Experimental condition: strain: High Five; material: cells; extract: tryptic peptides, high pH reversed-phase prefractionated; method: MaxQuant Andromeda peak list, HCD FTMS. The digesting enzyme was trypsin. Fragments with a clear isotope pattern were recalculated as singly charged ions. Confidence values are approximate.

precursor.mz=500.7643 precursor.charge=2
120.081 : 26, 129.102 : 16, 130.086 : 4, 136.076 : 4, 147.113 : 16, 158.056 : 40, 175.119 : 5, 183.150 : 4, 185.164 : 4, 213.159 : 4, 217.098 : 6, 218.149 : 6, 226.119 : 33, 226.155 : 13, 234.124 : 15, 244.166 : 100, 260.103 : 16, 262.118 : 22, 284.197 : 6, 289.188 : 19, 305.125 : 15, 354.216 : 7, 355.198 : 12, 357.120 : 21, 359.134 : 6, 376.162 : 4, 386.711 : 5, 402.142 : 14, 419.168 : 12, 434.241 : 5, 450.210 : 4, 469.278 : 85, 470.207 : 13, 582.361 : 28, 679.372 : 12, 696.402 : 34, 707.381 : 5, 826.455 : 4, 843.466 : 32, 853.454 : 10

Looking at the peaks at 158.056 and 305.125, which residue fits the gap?
Subtraction gives 147.069, which matches the residue mass of phenylalanine (F) (147.068).

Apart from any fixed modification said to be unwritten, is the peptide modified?
Yes, it carries carbamylation on the N-terminus.

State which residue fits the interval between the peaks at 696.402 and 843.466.
It works out to 147.064, which fits phenylalanine (F) (residue mass 147.068).

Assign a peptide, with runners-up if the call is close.
(+43.01)-NFNLPQPK
How sure: 90%

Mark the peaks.
147.113 [y1], 244.166 [y2], 469.278 [y4], 582.361 [y5], 696.402 [y6], 843.466 [y7], 158.056 [b1], 305.125 [b2], 419.168 [b3], 129.102 [y1-H2O], 130.086 [y1-NH3], 226.155 [y2-H2O], 354.216 [y3-H2O], 355.198 [y3-NH3], 679.372 [y6-NH3], 402.142 [b3-NH3], 226.119 [internal PQ], 234.124 [internal FN-CO], 262.118 [internal FN], 120.081 [immonium F]

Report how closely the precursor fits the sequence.
Theoretical m/z = 500.7642, thus error = +0.3 ppm.